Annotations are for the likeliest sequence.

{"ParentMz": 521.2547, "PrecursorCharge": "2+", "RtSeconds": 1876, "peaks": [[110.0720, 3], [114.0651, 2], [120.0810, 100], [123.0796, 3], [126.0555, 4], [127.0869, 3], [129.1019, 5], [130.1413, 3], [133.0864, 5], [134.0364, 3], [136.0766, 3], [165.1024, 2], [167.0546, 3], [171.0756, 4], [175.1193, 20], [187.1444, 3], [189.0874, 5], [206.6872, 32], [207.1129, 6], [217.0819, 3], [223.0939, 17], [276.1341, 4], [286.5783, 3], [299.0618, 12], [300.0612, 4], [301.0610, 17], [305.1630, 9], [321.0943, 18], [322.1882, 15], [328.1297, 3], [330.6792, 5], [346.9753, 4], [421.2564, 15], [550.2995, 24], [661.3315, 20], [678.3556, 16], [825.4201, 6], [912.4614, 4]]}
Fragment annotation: 120.0810 -> immonium F, 175.1193 -> y1, 189.0874 -> a2, 217.0819 -> b2, 276.1341 -> internal FQ, 305.1630 -> y2-NH3, 322.1882 -> y2, 330.6792 -> y5-H2O++, 421.2564 -> y3, 550.2995 -> y4, 661.3315 -> y5-NH3, 678.3556 -> y5, 825.4201 -> y6, 912.4614 -> y7
Hits:
#1 ESFQEVFR (prob. 0.99)
Elemental formula: C47H68N12O15
Calculated mass: 1040.4927 Da
Share of listed intensity explained: 60%
Backbone bonds with an ion: 7 of 7
Taxon: Pyrococcus furiosus
Precursor neutral mass: 1040.495 Da
Residues whose order the peaks leave open: none

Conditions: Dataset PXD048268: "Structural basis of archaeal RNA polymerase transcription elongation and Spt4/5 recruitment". This one is from Pyrococcus furiosus. Recorded for this sample: material: His-tag affinity eluate from cell lysate; genotype: His-tagged rpoD (RNA polymerase subunit D); treatment: pulldown bait: His-tagged RNA polymerase; time: 12 hours growth; medium: half-strength SME with yeast extract, peptone, pyruvate; setting: 95 °C, anaerobic. Digestion was done with trypsin. Instrument used: Q Exactive HF.